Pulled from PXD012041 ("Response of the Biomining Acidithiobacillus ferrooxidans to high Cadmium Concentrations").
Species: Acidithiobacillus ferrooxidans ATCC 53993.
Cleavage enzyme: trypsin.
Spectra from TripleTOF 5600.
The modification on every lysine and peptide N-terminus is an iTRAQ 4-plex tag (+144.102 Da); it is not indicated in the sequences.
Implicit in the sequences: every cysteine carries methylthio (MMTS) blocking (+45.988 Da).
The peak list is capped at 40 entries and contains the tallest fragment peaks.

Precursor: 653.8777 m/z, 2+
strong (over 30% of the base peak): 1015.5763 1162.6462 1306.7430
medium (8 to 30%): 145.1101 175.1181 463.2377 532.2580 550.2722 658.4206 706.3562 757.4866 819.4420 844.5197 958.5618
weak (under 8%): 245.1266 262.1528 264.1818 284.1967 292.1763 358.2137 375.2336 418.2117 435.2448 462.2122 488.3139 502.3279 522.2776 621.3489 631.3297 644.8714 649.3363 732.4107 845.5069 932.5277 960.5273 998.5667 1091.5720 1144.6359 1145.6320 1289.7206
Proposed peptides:
1. FGNSVGLLISR, 0.99
Modifications: only the fixed ones
Elemental formula: C56[13C]3H99N16[15N]O16
Cleavages seen: 10 of 10
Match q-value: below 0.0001
Residues whose order the peaks leave open: none
Peaks accounted for: 145.1101 (cleaved tag), 175.1181 (y1), 245.1266 (y2-NH3), 262.1528 (y2), 264.1818 (a1), 284.1967 (internal GLL), 292.1763 (b1), 375.2336 (y3), 435.2448 (a3), 463.2377 (b3), 488.3139 (y4), 522.2776 (a4), 532.2580 (b4-H2O), 550.2722 (b4), 631.3297 (b5-H2O), 644.8714 (prec-H2O²⁺), 649.3363 (b5), 658.4206 (y6), 706.3562 (b6), 757.4866 (y7), 819.4420 (b7), 844.5197 (y8), 932.5277 (b8), 958.5618 (y9), 998.5667 (y10-NH3), 1015.5763 (y10), 1306.7430 (prec)